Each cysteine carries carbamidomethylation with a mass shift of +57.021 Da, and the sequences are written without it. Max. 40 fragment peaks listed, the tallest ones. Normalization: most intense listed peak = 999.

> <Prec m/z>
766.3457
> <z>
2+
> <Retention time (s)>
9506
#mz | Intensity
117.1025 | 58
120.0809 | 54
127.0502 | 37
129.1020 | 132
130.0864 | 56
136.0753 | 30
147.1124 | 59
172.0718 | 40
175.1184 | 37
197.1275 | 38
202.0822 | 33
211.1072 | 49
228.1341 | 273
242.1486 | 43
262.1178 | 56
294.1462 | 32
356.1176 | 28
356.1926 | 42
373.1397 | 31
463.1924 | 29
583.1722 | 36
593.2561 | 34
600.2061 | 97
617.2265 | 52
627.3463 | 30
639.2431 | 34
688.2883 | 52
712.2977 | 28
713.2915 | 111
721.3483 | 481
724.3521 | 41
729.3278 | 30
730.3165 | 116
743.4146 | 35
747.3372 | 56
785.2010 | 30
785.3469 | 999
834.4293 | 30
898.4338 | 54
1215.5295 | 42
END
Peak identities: 147.11 is y1 | 294.15 is y2 | 688.29 is y6 | 785.35 is y7 | 898.43 is y8 | 172.07 is b2 | 373.14 is b4 | 747.34 is b7 | 129.10 is y1-H2O | 130.09 is y1-NH3 | 721.35 is y7-CH4SO | 834.43 is y8-CH4SO | 356.12 is b4-NH3 | 617.23 is b6-NH3 | 729.33 is b7-H2O | 730.32 is b7-NH3 | 202.08 is internal-NS | 228.13 is internal-NI | 262.12 is internal-NF | 463.19 is internal-NSNF | 639.24 is internal-PGSSYM(ox) | 120.08 is F immonium | 136.08 is Y immonium
Putative peptide: GNSNFNIPGSSYM(ox)K
Estimated confidence: firm
Next best: nothing close
PTMs: oxidation on M13 | Elemental formula: C65H98N18O23S | Monoisotopic mass: 1530.6773 Da | Matched intensity: 78% | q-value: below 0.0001 | From protein: Metallo-beta-lactamase domain-containing protein (TRIADDRAFT_37642, B3RTI2) | Residues whose order the peaks leave open: G1-N2, S3-N4, F5-N6, G9-Y12

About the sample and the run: This sample is of Trichoplax sp. H2 origin. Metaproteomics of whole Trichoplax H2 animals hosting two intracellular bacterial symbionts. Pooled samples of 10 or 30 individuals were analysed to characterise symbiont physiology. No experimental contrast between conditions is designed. Sample conditions: material: whole animals. Enzyme: trypsin. Fragment spectra were generated by HCD and measured on Q Exactive.